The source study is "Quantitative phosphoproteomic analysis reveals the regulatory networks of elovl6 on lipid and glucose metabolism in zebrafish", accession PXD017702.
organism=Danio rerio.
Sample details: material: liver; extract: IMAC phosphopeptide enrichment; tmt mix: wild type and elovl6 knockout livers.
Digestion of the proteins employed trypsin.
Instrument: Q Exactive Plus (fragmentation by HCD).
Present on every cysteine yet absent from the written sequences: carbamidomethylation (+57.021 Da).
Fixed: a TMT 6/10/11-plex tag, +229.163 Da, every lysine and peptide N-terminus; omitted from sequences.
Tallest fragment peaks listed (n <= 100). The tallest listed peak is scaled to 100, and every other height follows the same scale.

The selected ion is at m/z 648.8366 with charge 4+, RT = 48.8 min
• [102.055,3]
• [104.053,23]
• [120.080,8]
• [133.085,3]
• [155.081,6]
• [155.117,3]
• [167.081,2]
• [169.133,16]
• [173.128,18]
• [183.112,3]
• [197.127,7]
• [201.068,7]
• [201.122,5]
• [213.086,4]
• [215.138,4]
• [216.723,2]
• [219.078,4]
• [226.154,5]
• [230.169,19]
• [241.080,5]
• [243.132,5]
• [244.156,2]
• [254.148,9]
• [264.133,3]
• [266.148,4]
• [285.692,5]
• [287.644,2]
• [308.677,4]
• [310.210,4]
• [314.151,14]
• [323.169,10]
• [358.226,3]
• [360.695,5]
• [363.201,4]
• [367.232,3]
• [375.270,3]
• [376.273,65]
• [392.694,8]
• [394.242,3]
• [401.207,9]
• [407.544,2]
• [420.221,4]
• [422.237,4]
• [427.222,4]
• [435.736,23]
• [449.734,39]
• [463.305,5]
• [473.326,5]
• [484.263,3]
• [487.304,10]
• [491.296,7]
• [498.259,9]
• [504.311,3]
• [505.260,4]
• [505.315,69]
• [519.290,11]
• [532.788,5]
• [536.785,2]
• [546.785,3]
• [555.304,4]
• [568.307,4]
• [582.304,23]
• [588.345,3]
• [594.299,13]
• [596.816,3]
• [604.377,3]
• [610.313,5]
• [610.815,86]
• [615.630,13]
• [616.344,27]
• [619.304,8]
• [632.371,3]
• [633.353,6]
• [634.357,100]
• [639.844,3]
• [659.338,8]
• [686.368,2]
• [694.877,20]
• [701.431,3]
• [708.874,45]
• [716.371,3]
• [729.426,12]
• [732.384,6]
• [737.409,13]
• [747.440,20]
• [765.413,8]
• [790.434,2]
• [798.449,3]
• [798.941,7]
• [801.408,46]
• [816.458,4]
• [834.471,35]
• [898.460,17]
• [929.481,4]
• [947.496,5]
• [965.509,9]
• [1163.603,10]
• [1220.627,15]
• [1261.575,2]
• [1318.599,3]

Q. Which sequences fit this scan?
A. QM[Oxidation]NLS[Phospho]PPPAGPVIMSIEEK, probability 0.99

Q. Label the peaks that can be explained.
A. 102.055 -> imm(E) | 104.053 -> imm(M) | 155.081 -> GP internal | 169.133 -> PV-CO internal | 173.128 -> SI-CO internal | 183.112 -> SI-H2O internal | 197.127 -> PV internal | 201.068 -> MS-H2O internal | 201.122 -> SI internal | 215.138 -> IE-CO internal | 219.078 -> MS internal | 230.169 -> tag ion | 243.132 -> IE internal | 244.156 -> y2-H2O 2+ | 254.148 -> GPV internal | 266.148 -> PPA internal | 308.677 -> y3-H2O 2+ | 310.210 -> PVI internal | 323.169 -> PPAG internal | 358.226 -> b1 | 363.201 -> PPPA internal | 367.232 -> GPVI internal | 376.273 -> y1 | 420.221 -> PPPAG internal | 422.237 -> PAGPV internal | 487.304 -> y2-H2O | 505.260 -> b2 | 505.315 -> y2 | 519.290 -> PPAGPV internal | 555.304 -> b3-CH4SO | 616.344 -> y3-H2O | 619.304 -> b3 | 634.357 -> y3 | 729.426 -> y4-H2O | 732.384 -> b4 | 747.440 -> y4 | 790.434 -> y13-NH3 2+ | 798.941 -> y13 2+ | 801.408 -> b5-H3PO4 | 816.458 -> y5-H2O | 834.471 -> y5 | 898.460 -> b6-H3PO4 | 947.496 -> y6-H2O | 965.509 -> y6 | 1163.603 -> b9-H3PO4 | 1220.627 -> b10-H3PO4 | 1261.575 -> b9 | 1318.599 -> b10

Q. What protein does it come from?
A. Pabpn1 protein (pabpn1, Q6NUT4), residues 74 to 92.